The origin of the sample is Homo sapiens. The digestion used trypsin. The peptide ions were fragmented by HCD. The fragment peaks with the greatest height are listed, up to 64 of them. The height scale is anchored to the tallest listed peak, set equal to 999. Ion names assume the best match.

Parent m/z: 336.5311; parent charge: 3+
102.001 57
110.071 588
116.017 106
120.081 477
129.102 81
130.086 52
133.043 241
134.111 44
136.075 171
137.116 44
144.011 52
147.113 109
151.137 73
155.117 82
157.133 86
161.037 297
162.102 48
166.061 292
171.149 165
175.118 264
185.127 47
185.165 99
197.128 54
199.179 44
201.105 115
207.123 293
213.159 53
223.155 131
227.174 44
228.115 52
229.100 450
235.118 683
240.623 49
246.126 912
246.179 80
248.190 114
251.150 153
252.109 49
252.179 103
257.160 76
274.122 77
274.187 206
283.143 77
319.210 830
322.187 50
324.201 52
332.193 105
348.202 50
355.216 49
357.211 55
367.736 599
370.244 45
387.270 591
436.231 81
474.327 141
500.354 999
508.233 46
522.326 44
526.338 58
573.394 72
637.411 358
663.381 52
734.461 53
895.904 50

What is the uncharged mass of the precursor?
Computed: 1006.571 Da. Method: (m/z − 1.00728) × 3.

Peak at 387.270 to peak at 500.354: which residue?
Difference 113.084, in line with leucine or isoleucine (L/I) (residue mass 113.084).

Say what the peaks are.
175.118 y1, 274.187 y2, 387.270 y3, 500.354 y4, 637.411 y5, 319.210 y5++, 734.461 y6, 367.736 y6++, 274.122 b2, 508.233 b4, 257.160 y2-NH3, 370.244 y3-NH3, 133.043 a1, 246.126 a2, 185.165 internal IV-CO, 199.179 internal II-CO, 207.123 internal PH-CO, 213.159 internal IV, 223.155 internal HI-CO, 227.174 internal II, 235.118 internal PH, 251.150 internal HI, 348.202 internal IPH, 110.071 imm(H)

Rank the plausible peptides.
C[Carbamidomethyl]IPHIIVR 0.99